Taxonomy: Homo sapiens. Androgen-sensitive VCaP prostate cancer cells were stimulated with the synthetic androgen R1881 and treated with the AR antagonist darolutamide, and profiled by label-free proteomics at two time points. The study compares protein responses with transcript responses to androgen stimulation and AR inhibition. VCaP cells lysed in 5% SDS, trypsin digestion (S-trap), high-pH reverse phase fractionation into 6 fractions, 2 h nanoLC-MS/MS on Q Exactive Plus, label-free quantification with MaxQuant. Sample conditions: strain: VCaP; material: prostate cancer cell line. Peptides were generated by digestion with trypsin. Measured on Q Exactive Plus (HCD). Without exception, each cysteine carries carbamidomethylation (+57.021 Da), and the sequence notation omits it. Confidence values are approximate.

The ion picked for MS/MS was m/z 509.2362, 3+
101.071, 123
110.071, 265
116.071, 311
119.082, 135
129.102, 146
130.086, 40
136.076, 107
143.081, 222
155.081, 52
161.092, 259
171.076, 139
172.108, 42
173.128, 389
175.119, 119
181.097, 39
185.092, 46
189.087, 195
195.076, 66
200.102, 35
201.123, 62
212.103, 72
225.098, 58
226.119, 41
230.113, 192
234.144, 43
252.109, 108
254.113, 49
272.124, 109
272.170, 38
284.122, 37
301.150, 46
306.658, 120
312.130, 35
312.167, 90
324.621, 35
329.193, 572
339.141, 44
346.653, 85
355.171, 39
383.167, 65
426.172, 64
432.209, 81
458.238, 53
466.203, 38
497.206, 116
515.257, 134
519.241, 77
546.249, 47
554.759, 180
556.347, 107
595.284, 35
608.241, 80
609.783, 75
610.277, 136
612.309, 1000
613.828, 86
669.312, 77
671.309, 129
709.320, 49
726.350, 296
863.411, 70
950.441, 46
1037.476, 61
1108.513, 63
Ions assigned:
ion	m/z
y1 +R	175.119
y3 +PG	329.193
y4 +E	458.238
y5 +G	515.257
y6 +P	612.309
y6++	306.658
y7 +N	726.350
y8 +H	863.411
y8++	432.209
y9 +S	950.441
y10 +S	1037.476
y10++	519.241
y11 +A	1108.513
y11++	554.759
y13++ +TQ	669.312
b2 +ST	189.087
y3-NH3	312.167
y6-NH3	595.284
y7-NH3	709.320
y11-NH3++	546.249
y12-H2O++	609.783
y12-NH3++	610.277
b2-H2O	171.076
b3-H2O	272.124
a2	161.092
internal PG	155.081
internal QA-CO	172.108
internal QA	200.102
internal NP	212.103
internal SH	225.098
internal TQ	230.113
internal HN	252.109
internal PGE	284.122
internal TQA	301.150
internal SSH	312.130
internal SHN	339.141
internal ASSH	383.167
internal SSHN	426.172
imm Q	101.071
imm H	110.071
ID: STTQASSHNPGEPGR
Probability: 0.99
Modifications: none; Molecular formula: C60H96N22O25; Monoisotopic mass: 1524.6917 Da; Intensity explained: 68%; Bond coverage: 11 of 14; From protein: Specifically androgen-regulated gene protein (SARG, Q9BW04); Position in protein: 149-163; Residues whose order the peaks leave open: S1-T2, T3-Q4, P13-G14